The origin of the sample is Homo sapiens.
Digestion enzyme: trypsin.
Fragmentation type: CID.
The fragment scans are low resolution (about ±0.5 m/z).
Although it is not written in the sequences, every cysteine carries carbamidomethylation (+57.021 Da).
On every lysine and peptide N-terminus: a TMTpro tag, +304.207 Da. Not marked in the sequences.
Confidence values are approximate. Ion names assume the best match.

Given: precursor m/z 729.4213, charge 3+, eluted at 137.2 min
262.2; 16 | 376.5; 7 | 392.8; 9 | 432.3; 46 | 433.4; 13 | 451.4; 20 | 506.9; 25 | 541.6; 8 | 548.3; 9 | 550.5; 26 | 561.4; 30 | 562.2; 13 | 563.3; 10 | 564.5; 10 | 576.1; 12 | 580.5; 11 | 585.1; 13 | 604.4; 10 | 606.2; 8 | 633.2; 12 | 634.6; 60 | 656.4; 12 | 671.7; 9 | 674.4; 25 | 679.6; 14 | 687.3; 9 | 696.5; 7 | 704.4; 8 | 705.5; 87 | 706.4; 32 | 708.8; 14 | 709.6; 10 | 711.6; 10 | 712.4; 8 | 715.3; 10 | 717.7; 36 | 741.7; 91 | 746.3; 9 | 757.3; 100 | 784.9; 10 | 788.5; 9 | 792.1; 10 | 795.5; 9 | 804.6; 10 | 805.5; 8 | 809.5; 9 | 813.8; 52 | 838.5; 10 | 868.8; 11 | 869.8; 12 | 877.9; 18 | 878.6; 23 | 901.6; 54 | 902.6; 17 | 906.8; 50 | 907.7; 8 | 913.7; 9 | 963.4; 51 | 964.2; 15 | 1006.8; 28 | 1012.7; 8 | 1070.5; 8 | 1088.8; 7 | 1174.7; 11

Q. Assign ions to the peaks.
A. [(757.3, "b12++"), (741.7, "y14++"), (705.5, "b4"), (634.6, "b10-H2O++"), (901.6, "y8"), (813.8, "b13++"), (963.4, "b16++"), (906.8, "b15++"), (432.3, "y4"), (706.4, "b4 M+1"), (561.4, "y5"), (1006.8, "b17++"), (674.4, "y6"), (451.4, "y8++"), (902.6, "y8 M+1"), (262.2, "y2"), (433.4, "y4 M+1"), (562.2, "y5 M+1"), (656.4, "y6-H2O"), (1174.7, "y11"), (792.1, "y15++"), (804.6, "b13-H2O++"), (604.4, "b3"), (1012.7, "b7"), (376.5, "b1")]

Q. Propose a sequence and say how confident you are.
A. AVETPPLSSVNLLEGLSR (high, 99%)

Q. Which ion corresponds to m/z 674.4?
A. What appears at m/z 674.4 is y6, namely the last 6 residues (LEGLSR), charge 1+.

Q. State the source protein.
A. GTPase-activating protein and VPS9 domain-containing protein 1 (GAPVD1, Q14C86), residues 387 to 404.